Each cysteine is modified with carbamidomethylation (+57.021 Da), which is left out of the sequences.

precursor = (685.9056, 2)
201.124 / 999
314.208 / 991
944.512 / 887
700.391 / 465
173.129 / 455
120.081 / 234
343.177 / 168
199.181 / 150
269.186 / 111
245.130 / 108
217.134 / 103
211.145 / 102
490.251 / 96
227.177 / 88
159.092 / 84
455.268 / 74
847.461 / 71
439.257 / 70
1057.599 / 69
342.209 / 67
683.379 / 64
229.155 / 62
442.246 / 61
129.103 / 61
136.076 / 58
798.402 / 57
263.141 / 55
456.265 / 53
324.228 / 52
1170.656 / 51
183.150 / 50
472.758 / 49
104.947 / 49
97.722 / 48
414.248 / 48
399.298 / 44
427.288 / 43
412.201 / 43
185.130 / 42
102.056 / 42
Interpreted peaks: 120.081 = immonium F | 129.103 = y1-18 | 173.129 = a2 | 183.150 = int(IP-28) | 199.181 = int(IL-28) | 201.124 = b2 | 211.145 = int(IP) | 217.134 = int(PF-28) | 227.177 = int(IL) | 245.130 = int(PF) | 314.208 = b3 | 324.228 = int(LIP) | 399.298 = a4 | 427.288 = b4 | 439.257 = int(PIID) | 455.268 = int(IPFP) | 472.758 = y8^2 | 490.251 = y4 | 683.379 = int(PFPIID) | 700.391 = y6 | 847.461 = y7 | 944.512 = y8 | 1057.599 = y9
Hits:
#1 SILIPFPIIDDK (prob. 99%)
Modifications: none | Molecular formula: C66H107N13O18 | Monoisotopic mass: 1369.7857 Da | Error: +8.0 ppm | Intensity explained: 83% | Source protein: Calx-beta domain-containing protein (NEMVEDRAFT_v1g224485, A7TAF6) | Taxon: Nematostella vectensis | Observed mass: 1369.797 Da

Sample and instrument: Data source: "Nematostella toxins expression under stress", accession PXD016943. Sample organism: Nematostella vectensis. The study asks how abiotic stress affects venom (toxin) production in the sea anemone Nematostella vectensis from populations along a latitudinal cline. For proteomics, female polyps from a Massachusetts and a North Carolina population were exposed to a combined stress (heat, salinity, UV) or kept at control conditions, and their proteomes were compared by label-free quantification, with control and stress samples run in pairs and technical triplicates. Recorded for this sample: material: whole polyps (3 females pooled); strain: North Carolina population; treatment: control (20 °C, normal conditions). The peptides result from digestion with trypsin. How were the spectra acquired? On Q Exactive, using HCD.